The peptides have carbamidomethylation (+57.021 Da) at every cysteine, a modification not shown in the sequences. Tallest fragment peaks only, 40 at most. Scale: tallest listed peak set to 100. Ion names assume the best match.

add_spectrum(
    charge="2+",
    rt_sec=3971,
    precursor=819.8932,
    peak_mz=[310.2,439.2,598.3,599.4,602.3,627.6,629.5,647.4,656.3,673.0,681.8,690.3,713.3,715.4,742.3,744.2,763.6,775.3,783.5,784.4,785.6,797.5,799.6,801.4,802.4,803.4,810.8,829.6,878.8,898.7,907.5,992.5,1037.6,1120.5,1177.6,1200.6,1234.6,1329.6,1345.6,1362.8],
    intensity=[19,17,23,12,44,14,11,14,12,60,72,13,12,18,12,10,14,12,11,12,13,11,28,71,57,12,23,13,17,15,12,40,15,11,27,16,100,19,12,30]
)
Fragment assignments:
- 310.2: y2 +YK
- 439.2: y3 +E
- 602.3: y4 +Y
- 715.4: y5 +L
- 829.6: y6 +N
- 992.5: y7 +Y
- 1120.5: y8 +Q
- 1177.6: y9 +G
- 1234.6: y10 +G
- 1362.8: y11 +Q
- 681.8: y11++
- 763.6: y12++ +Y
- 647.4: b6
- 1037.6: b9 +YNL
- 1200.6: b10 +Y
- 1329.6: b11 +E
- 1345.6: y11-NH3
- 673.0: y11-H2O++
- 907.5: b8-NH3
- 810.8: precursor-H2O++
Rank 1: LYQGGQYNLYEYK (high, 99%)
Mods: none
Molecular formula: C77H107N17O23
Calculated mass: 1637.7726 Da
Error: -0.4 ppm
Intensity explained: 60%
Bonds covered: 11 of 12
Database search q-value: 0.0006
Protein match: Dipeptidyl-peptidase (MXAN_3774, Q1D5W7)

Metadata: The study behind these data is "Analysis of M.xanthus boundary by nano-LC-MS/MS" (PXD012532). Origin (species): Myxococcus xanthus DK 1622. The proteins underwent trypsin digestion. Peptides were fragmented with CID and the spectra were recorded on LTQ Orbitrap Velos. Fragment masses are of low resolution, good to about 0.5 m/z.